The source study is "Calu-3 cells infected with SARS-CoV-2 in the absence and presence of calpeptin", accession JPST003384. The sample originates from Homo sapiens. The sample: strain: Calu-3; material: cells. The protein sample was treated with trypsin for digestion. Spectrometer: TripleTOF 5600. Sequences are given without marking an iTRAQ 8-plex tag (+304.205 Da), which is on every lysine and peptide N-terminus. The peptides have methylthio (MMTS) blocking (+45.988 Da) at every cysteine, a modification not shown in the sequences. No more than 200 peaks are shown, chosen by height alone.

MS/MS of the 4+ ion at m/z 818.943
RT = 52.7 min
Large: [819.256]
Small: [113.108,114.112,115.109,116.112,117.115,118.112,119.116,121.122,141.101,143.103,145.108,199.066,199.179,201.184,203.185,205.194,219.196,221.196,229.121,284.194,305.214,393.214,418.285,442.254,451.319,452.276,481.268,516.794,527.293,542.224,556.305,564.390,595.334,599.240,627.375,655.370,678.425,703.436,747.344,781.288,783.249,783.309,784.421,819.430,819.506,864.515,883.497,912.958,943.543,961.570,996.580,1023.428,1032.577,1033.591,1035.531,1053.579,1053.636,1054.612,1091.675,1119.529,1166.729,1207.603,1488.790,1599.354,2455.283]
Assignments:
451.319	y1
564.390	y2
864.515	y5
961.570	y6
1032.577	y7
516.794	y7++
556.305	b2
655.370	b3
784.421	b4
883.497	b5
442.254	b5++
996.580	b6
1053.579	b7
527.293	b7++
943.543	y6-H2O
627.375	a3
284.194	LGI internal
305.214	whole tag
113.108	reporter
114.112	reporter
115.109	reporter
116.112	reporter
117.115	reporter
118.112	reporter
119.116	reporter
121.122	reporter
Assignment: HNVEVLGILSDDVETDTVAPGENLK - fairly high, 90%
Intensity explained: 24%; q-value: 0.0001; Protein's organism: Homo sapiens; Precursor neutral mass: 3271.743 Da; Residues the ladder does not order: H1-N2, I8-V18, G21-N23